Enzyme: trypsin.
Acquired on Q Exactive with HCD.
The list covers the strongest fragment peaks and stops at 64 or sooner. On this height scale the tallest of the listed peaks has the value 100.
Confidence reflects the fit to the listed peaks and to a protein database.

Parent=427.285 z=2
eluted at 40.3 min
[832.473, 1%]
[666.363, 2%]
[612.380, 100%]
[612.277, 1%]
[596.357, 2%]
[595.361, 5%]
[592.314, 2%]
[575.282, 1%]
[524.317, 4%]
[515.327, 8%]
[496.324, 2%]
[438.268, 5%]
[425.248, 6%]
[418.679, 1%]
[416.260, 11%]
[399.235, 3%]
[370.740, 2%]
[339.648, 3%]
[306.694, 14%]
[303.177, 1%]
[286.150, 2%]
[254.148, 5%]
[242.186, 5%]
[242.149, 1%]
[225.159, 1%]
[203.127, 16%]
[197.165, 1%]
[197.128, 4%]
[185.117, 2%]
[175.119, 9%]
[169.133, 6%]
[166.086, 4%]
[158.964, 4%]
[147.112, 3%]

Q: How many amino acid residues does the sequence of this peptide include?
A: 7 residues long.

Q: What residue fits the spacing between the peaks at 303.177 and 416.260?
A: It works out to 113.083, which fits leucine or isoleucine (L/I) (residue mass 113.084).

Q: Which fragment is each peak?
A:
ion	m/z
y1 +R	175.119
y2 +Q	303.177
y3 +L	416.260
y4 +V	515.327
y5 +P	612.380
y5++	306.694
y6++ +K	370.740
b2 +LK	242.186
y2-NH3	286.150
y3-NH3	399.235
b2-NH3	225.159
internal PV-CO	169.133
internal PV	197.128
internal LQ	242.149
internal PVLQ	438.268

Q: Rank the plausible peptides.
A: LKPVLQR
How sure: 0.99

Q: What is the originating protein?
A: Senataxin (Setx, A0A8I5ZYQ6), residues 2497 to 2503 (shared; other genes: 1).